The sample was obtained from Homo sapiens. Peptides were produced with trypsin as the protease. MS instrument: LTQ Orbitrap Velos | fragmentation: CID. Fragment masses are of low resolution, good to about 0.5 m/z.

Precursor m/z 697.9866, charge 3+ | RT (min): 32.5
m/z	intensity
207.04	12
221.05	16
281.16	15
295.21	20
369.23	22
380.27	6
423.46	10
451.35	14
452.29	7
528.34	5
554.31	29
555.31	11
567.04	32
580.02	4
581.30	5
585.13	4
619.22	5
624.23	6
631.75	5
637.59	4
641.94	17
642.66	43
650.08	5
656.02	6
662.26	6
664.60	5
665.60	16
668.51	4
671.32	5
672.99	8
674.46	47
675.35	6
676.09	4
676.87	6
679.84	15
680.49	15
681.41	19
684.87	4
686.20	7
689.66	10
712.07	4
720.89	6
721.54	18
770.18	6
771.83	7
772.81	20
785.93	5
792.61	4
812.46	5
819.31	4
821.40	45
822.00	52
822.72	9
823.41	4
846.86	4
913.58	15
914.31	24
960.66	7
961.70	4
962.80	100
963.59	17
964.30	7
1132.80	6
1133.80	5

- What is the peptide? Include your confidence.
  APPGQPAEPDAPRSS[Phospho]PGPGAR 0.90; else APPGQPAEPDAPRS[Phospho]SPGPGAR 0.05
The doubt is over which residue is modified.

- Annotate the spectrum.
  554.31 = y6, 1132.80 = y11, 567.04 = y11++, 672.99 = y13++, 821.40 = y16++, 914.31 = y18++, 962.80 = y19++, 674.46 = y20+++, 451.35 = b5, 960.66 = b10, 913.58 = y19-H3PO4++, 720.89 = b15-H3PO4++, 295.21 = a4, 423.46 = b9++ or a5, 772.81 = y15++ or y16-H3PO4++, 665.60 = parent-H3PO4+++, 555.31 = y6 M+1, 961.70 = b10 M+1

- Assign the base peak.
  The ion observed at m/z 962.80 is y19++. It represents the last 19 residues (PGQPAEPDAPRSSPGPGAR), charge 2+.

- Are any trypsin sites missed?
  1, located after R13.